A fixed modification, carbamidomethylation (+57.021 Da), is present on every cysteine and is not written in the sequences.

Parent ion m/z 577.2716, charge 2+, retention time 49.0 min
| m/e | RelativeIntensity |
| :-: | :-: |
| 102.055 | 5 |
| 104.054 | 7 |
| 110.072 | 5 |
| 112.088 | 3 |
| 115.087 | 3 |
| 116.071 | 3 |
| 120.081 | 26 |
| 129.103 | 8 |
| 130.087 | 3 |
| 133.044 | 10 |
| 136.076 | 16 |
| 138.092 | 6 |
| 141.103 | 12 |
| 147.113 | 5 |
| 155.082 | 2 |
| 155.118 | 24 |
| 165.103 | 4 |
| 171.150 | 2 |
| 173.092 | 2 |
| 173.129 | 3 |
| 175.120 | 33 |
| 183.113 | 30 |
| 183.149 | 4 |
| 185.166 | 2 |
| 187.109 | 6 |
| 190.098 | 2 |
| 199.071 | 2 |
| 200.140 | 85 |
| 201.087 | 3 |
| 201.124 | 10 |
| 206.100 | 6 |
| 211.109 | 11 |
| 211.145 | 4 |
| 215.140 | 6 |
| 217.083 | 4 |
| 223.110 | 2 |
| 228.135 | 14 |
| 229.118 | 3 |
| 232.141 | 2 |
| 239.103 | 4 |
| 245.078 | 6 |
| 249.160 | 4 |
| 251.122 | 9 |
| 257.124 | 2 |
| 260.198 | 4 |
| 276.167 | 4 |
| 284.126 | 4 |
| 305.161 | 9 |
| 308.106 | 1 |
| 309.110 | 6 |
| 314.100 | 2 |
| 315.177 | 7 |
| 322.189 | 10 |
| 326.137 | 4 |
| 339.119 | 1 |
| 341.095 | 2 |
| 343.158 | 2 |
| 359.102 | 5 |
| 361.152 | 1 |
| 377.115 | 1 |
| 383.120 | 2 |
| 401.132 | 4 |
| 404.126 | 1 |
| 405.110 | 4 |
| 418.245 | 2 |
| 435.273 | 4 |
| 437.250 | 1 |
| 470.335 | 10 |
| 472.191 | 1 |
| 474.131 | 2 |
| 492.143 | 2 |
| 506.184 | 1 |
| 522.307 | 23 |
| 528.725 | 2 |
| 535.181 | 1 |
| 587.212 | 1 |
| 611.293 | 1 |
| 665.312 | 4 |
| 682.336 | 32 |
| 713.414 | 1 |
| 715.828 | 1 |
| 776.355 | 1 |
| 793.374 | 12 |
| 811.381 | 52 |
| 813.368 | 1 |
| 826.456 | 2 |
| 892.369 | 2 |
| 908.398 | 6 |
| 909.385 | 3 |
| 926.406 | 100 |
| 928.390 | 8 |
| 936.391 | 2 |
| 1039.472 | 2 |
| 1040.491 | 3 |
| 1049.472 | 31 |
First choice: NLDECSLFR
Confidence in the match: 99%
Next best: none close
PTMs: only the fixed ones | Elemental formula: C48H76N14O17S | Theoretical neutral mass: 1152.5234 Da | Backbone bonds with an ion: 7 of 8 | Source protein: Glucose-6-phosphate isomerase (pgi, A0AA87TEM5) | Residues: 4-12 | Precursor neutral mass: 1152.529 Da
Fragment ions:
926.41	y_7
200.14	a_2
811.38	y_6
175.12	y_1
682.34	y_5
183.11	internal SL-H2O
120.08	immonium F
522.31	y_4
228.14	b_2
793.37	y_6-H2O
211.11	b_2-NH3
322.19	y_2
201.12	internal SL
133.04	immonium C(cam)
305.16	y_2-NH3
245.08	internal DE
908.40	y_7-H2O
102.06	immonium E
359.10	internal ECS-H2O
665.31	y_5-NH3
326.14	b_3-NH3
217.08	internal DE-CO
405.11	internal DEC
435.27	y_3
112.09	immonium R-NH3
173.13	internal SL-CO
229.12	internal LD
909.39	y_7-NH3
492.14	internal DECS
418.25	y_3-NH3
377.12	internal ECS

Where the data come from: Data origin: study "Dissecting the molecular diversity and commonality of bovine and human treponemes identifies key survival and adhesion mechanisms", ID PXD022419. Conditions of this sample: organism: Treponema sp. T19; material: cell pellet. Proteolysis: trypsin. Mass spectrometer used: Q Exactive.